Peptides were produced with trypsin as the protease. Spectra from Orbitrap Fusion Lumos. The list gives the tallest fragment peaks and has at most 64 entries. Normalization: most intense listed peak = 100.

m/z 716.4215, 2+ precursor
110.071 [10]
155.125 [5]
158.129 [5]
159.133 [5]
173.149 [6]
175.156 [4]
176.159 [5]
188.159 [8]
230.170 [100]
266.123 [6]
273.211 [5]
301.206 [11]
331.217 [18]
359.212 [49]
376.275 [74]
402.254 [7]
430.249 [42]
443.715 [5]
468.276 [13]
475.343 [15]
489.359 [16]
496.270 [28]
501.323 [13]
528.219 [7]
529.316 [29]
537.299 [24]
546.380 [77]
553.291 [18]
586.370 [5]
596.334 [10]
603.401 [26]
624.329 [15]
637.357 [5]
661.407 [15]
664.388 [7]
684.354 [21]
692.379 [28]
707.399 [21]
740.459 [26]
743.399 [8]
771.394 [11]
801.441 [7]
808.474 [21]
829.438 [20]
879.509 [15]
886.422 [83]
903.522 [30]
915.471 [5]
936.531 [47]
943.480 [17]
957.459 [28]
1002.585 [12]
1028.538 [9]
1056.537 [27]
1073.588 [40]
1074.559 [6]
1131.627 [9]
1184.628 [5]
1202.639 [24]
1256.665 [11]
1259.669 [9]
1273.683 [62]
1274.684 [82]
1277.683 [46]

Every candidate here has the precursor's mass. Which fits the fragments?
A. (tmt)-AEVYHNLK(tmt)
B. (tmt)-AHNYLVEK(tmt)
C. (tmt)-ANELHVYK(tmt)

Answer: A ((tmt)-AEVYHNLK(tmt)).

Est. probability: 99%
Peaks accounted for:
mz,ion
110.07,immonium H
230.17,cleaved tag
273.21,a1
301.21,b1
376.28,y1
402.25,a2
430.25,b2
489.36,y2
501.32,a3
529.32,b3
586.37,y3-NH3
603.40,y3
664.39,a4
692.38,b4
740.46,y4
801.44,a5
829.44,b5
903.52,y5
943.48,b6
1002.59,y6
1131.63,y7